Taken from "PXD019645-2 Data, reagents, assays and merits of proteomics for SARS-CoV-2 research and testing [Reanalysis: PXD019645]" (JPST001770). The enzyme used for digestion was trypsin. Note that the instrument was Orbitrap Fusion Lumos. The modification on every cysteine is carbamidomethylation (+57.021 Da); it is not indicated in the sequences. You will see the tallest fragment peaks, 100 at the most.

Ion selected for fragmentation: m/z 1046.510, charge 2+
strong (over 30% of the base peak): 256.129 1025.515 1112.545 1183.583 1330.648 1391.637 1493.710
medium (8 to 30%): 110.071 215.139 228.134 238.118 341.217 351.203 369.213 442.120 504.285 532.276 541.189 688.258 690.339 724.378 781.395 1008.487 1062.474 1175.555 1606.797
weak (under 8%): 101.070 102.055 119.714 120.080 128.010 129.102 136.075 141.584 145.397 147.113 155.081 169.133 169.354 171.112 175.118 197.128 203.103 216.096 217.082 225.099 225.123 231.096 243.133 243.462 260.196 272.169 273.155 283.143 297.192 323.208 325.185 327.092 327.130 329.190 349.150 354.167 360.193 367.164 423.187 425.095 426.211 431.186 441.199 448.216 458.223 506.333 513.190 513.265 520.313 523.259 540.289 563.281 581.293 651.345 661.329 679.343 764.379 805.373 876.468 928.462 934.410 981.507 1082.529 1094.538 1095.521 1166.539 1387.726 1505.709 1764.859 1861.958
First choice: TEPGTLYFASPFGPSPNGPR (99%)
Modified residues: none; Formula: C96H138N24O29; Calculated monoisotopic mass: 2091.0062 Da; Share of listed intensity explained: 64%; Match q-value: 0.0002; Precursor neutral mass: 2091.005 Da; Residues whose order the peaks leave open: T1-E2, G4-T5, P14-S15, P16-N17
Interpreted peaks:
102.06: imm E
120.08: imm F
136.08: imm Y
155.08: internal PG
175.12: y1
197.13: internal TL-H2O
203.10: a2
215.14: internal TL
231.10: b2
238.12: internal PGT-H2O
256.13: internal PGT
272.17: y2
329.19: y3
367.16: b4-H2O
369.21: internal PGTL
426.21: y4-NH3
513.27: y10²⁺
523.26: y5-NH3
532.28: internal PGTLY
540.29: y5
581.29: b6-H2O
679.34: internal PGTLYF
724.38: y7
781.40: y8
928.46: y9
1008.49: y10-NH3
1025.52: y10
1094.54: y11-H2O
1095.52: y11-NH3
1112.55: y11
1166.54: y12-NH3
1183.58: y12
1330.65: y13
1493.71: y14
1606.80: y15
1764.86: y17